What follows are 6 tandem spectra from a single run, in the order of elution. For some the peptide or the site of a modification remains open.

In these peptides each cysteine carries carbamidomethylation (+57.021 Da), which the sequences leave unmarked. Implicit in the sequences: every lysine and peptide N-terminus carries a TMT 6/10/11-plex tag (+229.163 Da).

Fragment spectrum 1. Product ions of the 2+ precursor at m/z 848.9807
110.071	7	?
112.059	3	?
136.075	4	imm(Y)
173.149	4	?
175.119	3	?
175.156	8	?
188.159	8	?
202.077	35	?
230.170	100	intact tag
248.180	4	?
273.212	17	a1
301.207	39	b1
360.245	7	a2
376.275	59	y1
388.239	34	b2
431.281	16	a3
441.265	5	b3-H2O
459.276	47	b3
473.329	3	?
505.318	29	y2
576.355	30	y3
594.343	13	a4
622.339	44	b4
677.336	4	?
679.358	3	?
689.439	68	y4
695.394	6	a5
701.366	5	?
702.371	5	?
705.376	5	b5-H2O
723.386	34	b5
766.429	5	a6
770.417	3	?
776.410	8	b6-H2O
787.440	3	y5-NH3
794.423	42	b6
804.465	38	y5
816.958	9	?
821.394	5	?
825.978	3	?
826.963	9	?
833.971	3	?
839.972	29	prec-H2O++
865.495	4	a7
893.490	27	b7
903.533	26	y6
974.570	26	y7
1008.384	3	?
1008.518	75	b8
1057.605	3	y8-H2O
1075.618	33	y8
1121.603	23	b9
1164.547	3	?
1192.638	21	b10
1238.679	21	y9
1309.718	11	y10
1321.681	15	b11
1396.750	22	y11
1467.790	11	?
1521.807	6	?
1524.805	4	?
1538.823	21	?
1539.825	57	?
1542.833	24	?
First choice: ASAYTAVDLAEK
Reliability: 99%
Elemental formula: C70[13C]8H127N15[15N]2O24 | Bond coverage: 11 of 11 | Measured neutral mass: 1695.947 Da

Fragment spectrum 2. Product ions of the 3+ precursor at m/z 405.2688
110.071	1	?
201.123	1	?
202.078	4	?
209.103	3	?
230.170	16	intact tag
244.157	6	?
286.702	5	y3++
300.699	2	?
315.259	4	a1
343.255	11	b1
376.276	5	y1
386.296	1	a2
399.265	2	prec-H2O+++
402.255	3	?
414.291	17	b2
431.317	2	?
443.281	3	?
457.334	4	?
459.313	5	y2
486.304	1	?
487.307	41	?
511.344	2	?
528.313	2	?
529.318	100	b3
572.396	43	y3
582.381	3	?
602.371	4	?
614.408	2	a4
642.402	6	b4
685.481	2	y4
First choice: IADILT(-h2o)K
Reliability: 90%
Elemental formula: C51[13C]8H102N10[15N]2O14 | Bond coverage: 6 of 6 | Measured neutral mass: 1212.785 Da

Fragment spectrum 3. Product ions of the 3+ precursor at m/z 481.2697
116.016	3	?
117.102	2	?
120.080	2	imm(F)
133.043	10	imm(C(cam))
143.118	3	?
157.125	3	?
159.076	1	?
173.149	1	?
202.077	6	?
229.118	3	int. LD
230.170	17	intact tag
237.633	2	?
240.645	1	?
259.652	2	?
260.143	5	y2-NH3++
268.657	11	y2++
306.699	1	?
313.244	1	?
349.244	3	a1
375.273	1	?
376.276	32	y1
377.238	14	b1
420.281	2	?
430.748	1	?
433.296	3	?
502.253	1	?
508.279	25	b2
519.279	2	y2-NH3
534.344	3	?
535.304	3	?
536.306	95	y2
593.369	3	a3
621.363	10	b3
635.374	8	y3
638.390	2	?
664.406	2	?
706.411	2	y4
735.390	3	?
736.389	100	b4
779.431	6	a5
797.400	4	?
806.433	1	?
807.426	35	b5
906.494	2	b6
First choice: FMLDAVCK
Reliability: 99%
Elemental formula: C59[13C]8H110N12[15N]2O16S2 | Bond coverage: 7 of 7 | Measured neutral mass: 1440.787 Da

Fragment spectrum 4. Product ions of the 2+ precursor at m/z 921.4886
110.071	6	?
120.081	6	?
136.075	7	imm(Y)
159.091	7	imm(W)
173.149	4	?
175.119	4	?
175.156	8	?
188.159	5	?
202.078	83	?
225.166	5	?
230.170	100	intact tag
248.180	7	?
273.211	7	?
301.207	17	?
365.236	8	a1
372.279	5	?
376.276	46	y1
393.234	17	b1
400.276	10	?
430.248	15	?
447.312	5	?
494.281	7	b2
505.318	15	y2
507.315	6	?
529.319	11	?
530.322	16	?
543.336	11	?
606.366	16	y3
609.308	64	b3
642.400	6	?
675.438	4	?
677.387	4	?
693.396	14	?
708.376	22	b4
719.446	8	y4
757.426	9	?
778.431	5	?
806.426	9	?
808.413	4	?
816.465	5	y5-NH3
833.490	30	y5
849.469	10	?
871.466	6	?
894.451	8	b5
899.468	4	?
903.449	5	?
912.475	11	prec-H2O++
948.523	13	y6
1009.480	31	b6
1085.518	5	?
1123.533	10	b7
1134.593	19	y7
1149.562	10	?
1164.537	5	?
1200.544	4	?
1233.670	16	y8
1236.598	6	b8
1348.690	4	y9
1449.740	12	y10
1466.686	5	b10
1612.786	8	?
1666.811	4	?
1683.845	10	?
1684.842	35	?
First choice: YTDVWN(deam)NLTEK
Reliability: 99%
Elemental formula: C78[13C]8H130N16[15N]2O26 | Bond coverage: 10 of 10 | Measured neutral mass: 1840.963 Da

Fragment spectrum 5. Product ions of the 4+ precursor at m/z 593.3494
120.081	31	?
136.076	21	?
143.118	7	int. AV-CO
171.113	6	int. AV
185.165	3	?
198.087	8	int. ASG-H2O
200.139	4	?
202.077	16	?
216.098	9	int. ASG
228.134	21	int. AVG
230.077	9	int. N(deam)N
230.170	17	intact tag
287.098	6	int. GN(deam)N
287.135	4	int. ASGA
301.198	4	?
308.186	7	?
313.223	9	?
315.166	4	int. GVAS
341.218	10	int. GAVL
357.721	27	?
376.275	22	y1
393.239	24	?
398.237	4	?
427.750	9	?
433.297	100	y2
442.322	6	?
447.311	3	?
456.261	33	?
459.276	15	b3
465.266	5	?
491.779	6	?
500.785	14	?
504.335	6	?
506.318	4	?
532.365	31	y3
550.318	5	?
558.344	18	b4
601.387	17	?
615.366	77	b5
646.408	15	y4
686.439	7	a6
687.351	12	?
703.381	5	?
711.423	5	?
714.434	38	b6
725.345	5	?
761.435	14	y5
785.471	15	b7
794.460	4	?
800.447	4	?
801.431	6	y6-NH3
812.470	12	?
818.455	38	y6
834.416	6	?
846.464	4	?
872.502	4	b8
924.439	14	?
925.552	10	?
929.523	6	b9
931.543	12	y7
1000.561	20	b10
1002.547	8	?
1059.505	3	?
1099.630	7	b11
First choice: GTAVGVASGAVLGGILGN(deam)NVGK
Reliability: 50%
Competing matches: GTAVGVASGAVIGGILGN(deam)NVGK 50%
Leucine and isoleucine cannot be told apart here.
Measured neutral mass: 2369.368 Da

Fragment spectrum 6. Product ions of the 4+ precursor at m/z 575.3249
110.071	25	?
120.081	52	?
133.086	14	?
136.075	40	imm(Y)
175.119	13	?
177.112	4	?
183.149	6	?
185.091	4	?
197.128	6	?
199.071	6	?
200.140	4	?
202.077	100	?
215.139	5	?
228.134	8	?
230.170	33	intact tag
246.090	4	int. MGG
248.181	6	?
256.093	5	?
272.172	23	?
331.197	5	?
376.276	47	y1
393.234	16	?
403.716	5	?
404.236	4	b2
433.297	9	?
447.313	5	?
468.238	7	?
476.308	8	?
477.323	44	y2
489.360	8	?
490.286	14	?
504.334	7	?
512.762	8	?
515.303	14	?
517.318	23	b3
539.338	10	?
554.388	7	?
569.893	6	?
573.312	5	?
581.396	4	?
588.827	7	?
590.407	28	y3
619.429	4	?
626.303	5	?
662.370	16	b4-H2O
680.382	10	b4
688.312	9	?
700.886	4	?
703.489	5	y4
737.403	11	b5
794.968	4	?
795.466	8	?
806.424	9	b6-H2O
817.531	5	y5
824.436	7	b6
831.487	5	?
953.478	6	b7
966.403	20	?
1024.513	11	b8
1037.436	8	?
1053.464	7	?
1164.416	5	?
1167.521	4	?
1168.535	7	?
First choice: SSIYGSEAMGGVINIITK
Reliability: 99%
Elemental formula: C96[13C]8H174N22[15N]2O31S | Bond coverage: 12 of 17 | Measured neutral mass: 2297.270 Da

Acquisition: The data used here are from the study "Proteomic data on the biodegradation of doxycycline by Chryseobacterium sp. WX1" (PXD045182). Species sampled: Chryseobacterium sp. P567. Sample conditions: strain: WX1; material: cells; time: 24 h; medium: doxycycline degradation medium. Proteins were cut into peptides with trypsin. Spectra from Orbitrap Exploris 480, fragmentation method HCD.